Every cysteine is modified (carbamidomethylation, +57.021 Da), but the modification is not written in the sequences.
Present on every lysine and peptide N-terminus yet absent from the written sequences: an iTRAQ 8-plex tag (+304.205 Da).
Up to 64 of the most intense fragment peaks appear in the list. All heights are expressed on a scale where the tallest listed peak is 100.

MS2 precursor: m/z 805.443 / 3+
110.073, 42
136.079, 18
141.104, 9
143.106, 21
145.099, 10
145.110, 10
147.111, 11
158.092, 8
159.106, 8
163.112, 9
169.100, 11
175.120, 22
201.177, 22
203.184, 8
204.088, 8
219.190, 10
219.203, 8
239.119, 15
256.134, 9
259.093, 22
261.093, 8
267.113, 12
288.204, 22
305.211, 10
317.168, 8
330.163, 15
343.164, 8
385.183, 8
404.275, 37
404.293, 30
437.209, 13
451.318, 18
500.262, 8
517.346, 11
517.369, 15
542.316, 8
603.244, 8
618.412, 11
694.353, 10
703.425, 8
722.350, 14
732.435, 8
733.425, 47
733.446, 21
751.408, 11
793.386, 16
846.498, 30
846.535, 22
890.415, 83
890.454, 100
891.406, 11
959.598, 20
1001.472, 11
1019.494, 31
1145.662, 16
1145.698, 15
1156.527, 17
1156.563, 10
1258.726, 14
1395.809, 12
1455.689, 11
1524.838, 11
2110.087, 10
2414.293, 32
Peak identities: y1 175.12, y2 288.20, y6 722.35, y7 793.39, y8 890.45, y9 1019.49, y10 1156.53, y13 1455.69, b1 404.28, b2 517.37, b3 618.41, b4 733.45, b5 846.54, b6 959.60, b8 1145.66, b10 1395.81, b11 1524.84, y1-NH3 158.09, y8-NH3^2 437.21, y9-H2O 1001.47, prec 2414.29, internal ME 261.09, internal PASS 343.16, internal PASSME 603.24, imm. H 110.07, whole tag 305.21
Assignment: VLTDLIEGLHEPASSMELR
ID confidence: confident
Modified residues: only the fixed ones | Chemical formula: C98[13C]7H176N27[15N]O34S | Monoisotopic mass: 2413.2830 Da | Bond coverage: 14 of 18 | Protein: phosphoglucomutase (alpha-D-glucose-1,6-bisphosphate-dependent) (DS421_19g665750, A0A6B9VAR4) | Position in protein: 497-515 | Neutral mass: 2413.307 Da

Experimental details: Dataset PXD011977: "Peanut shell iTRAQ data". Taxon: Arachis hypogaea. Sample details: run type: fraction series; material: shell; extract: high-pH reversed-phase peptide fraction; itraq channels: mixed treatment conditions. Enzyme used for proteolysis: trypsin. The data come from TripleTOF 5600.